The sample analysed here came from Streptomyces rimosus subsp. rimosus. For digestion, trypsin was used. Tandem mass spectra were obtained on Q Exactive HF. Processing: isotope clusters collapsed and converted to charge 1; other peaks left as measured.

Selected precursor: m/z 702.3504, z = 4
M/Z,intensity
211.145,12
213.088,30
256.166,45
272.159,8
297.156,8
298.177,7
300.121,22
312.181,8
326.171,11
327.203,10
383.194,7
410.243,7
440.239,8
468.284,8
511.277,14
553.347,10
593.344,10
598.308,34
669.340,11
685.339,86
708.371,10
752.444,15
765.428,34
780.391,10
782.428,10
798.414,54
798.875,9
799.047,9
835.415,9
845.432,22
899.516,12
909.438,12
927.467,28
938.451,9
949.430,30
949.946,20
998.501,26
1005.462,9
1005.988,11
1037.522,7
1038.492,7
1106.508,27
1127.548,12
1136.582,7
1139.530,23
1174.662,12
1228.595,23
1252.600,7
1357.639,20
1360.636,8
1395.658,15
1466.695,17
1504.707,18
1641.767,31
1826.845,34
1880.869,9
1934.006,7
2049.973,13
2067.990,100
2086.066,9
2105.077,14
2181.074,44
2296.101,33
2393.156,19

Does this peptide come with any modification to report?
No modification to report.

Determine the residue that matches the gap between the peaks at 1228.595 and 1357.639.
Peak-to-peak difference 129.044; matches glutamate (E), residue mass 129.043.

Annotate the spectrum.
312.181 -> y2 +HR | 440.239 -> y3 +Q | 598.308 -> y5 +SA | 685.339 -> y6 +S | 927.467 -> y8 +EL | 998.501 -> y9 +A | 1127.548 -> y10 +E | 1228.595 -> y11 +T | 1357.639 -> y12 +E | 1504.707 -> y13 +F | 1641.767 -> y14 +H | 1826.845 -> y16 +GQ | 1005.988 -> y18++ +LA | 2067.990 -> y19 +G | 2181.074 -> y20 +L | 2393.156 -> y22 +PD | 256.166 -> b3 +AAL | 327.203 -> b4 +A | 2296.101 -> b23 | 1880.869 -> y17-NH3 | 2049.973 -> y19-H2O | 213.088 -> internal PD | 272.159 -> internal LAS | 300.121 -> internal SPD | 326.171 -> internal PDL | 383.194 -> internal PDLG

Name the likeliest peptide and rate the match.
1) AALASPDLGLAGQHFETEAELSSAQHR | 99%